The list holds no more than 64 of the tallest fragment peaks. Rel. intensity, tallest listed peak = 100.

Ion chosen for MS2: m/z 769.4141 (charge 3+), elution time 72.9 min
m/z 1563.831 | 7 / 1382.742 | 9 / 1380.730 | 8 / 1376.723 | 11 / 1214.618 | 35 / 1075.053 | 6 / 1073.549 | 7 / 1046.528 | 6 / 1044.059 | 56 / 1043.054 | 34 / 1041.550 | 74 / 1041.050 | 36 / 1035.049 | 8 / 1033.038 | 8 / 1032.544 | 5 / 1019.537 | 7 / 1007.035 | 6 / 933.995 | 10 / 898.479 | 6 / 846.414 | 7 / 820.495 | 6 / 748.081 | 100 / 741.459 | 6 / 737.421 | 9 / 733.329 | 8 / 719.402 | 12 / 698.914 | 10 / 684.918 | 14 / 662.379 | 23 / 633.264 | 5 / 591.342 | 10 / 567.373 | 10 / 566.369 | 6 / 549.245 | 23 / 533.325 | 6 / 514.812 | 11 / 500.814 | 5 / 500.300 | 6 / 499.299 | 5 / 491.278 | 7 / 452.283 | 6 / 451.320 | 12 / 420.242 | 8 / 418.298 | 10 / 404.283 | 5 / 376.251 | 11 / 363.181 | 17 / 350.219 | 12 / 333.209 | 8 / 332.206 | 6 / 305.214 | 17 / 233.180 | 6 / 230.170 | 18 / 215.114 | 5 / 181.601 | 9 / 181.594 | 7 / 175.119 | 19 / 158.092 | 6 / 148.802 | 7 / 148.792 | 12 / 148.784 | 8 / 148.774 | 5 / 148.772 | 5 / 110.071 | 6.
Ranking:
1. (+304.21)-AASGAPLRPATVLGTM(+15.99)EMGR | 0.90
Modified residues: a TMTpro tag on the N-terminus and oxidation on M16; Elemental formula: C91[13C]7H169N27[15N]2O30S2; Calculated monoisotopic mass: 2305.2207 Da; Precursor mass error: -0.1 ppm; Explained intensity: 33%; Species: Mus musculus
Peak assignments:
m/z 1563.831 | 7 "n/a" / 1382.742 | 9 "n/a" / 1380.730 | 8 "n/a" / 1376.723 | 11 "n/a" / 1214.618 | 35 "y(12)-CH4SO" / 1075.053 | 6 "n/a" / 1073.549 | 7 "n/a" / 1046.528 | 6 "y(10)-CH4SO" / 1044.059 | 56 "n/a" / 1043.054 | 34 "n/a" / 1041.550 | 74 "n/a" / 1041.050 | 36 "n/a" / 1035.049 | 8 "n/a" / 1033.038 | 8 "n/a" / 1032.544 | 5 "n/a" / 1019.537 | 7 "n/a" / 1007.035 | 6 "n/a" / 933.995 | 10 "n/a" / 898.479 | 6 "n/a" / 846.414 | 7 "y(8)-CH4SO" / 820.495 | 6 "n/a" / 748.081 | 100 "p-CH4SO 3+" / 741.459 | 6 "n/a" / 737.421 | 9 "n/a" / 733.329 | 8 "y(7)-CH4SO" / 719.402 | 12 "n/a" / 698.914 | 10 "b(12) 2+" / 684.918 | 14 "n/a" / 662.379 | 23 "b(5)" / 633.264 | 5 "n/a" / 591.342 | 10 "b(4)" / 567.373 | 10 "n/a" / 566.369 | 6 "n/a" / 549.245 | 23 "n/a" / 533.325 | 6 "n/a" / 514.812 | 11 "b(8) 2+" / 500.814 | 5 "n/a" / 500.300 | 6 "n/a" / 499.299 | 5 "n/a" / 491.278 | 7 "n/a" / 452.283 | 6 "n/a" / 451.320 | 12 "n/a" / 420.242 | 8 "n/a" / 418.298 | 10 "n/a" / 404.283 | 5 "n/a" / 376.251 | 11 "b(1)" / 363.181 | 17 "y(3)" / 350.219 | 12 "n/a" / 333.209 | 8 "n/a" / 332.206 | 6 "n/a" / 305.214 | 17 "whole tag" / 233.180 | 6 "n/a" / 230.170 | 18 "n/a" / 215.114 | 5 "y(2)-NH3" / 181.601 | 9 "n/a" / 181.594 | 7 "n/a" / 175.119 | 19 "y(1)" / 158.092 | 6 "y(1)-NH3" / 148.802 | 7 "n/a" / 148.792 | 12 "n/a" / 148.784 | 8 "n/a" / 148.774 | 5 "n/a" / 148.772 | 5 "n/a" / 110.071 | 6 "n/a".

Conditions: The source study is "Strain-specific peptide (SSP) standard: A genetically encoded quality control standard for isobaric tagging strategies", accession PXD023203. The sample was sourced from Mus musculus. Sample details: material: liver; mixed channels: liver from 8 mouse strains (129S1/SvImJ, A/J, C57BL/6J, CAST/EiJ, NOD/ShiLtJ, NZO/HlLtJ, PWK/PhJ, WSB/EiJ). The enzyme used for digestion was trypsin. Spectra from Orbitrap Eclipse, fragmentation method HCD.